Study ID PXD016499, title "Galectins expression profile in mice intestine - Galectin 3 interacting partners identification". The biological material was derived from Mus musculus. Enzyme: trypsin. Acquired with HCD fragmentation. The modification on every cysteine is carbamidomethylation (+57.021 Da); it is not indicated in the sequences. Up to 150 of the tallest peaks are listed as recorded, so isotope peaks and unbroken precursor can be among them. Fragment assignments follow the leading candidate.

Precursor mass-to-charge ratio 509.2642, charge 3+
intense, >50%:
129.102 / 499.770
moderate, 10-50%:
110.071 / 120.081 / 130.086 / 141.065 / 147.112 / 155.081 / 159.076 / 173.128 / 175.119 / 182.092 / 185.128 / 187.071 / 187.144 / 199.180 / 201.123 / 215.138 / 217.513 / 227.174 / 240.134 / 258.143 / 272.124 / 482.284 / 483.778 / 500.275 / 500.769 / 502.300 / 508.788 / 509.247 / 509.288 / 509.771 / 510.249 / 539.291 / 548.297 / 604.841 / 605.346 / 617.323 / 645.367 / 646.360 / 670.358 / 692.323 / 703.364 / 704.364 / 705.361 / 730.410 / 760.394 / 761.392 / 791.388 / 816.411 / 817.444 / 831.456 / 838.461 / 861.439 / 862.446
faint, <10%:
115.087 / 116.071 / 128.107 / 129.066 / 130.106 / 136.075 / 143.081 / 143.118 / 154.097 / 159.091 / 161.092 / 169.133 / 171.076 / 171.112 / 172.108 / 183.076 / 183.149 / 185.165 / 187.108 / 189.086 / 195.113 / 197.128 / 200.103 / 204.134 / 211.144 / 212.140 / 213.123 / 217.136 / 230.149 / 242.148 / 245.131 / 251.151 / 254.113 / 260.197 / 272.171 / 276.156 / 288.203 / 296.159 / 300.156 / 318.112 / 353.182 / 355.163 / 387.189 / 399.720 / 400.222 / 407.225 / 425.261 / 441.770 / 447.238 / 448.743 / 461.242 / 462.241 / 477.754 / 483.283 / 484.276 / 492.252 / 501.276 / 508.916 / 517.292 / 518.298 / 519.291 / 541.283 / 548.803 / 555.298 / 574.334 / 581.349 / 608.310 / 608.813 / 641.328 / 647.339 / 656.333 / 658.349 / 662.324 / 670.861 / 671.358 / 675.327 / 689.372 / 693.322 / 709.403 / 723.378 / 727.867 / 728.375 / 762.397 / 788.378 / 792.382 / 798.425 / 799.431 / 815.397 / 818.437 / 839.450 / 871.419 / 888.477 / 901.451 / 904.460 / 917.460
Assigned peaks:
175.119	y1 +R
288.203	y2 +I
425.261	y3 +H
482.284	y4 +G
581.349	y5 +V
709.403	y6 +Q
838.461	y7 +E
483.778	y8^2 +K
548.297	y9^2 +E
604.841	y10^2 +L
670.358	y11^2 +M
727.867	y12^2 +D
187.071	b2 +AD
318.112	b3 +M
539.291	y9-H2O^2
159.076	a2
110.071	imm. H
484.276	y8^2 13C
548.803	y9^2 13C
605.346	y10^2 13C
670.861	y11^2 13C
671.358	y11^2 13C2
728.375	y12^2 13C
Best candidate: ADMLEKEQVGHIR 99%
Chemical formula: C64H108N20O21S
Precursor error: -0.7 ppm
Matched intensity: 17%
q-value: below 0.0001
Protein: Serine/threonine-protein kinase 38 (Stk38, Q91VJ4)
Organism: Mus musculus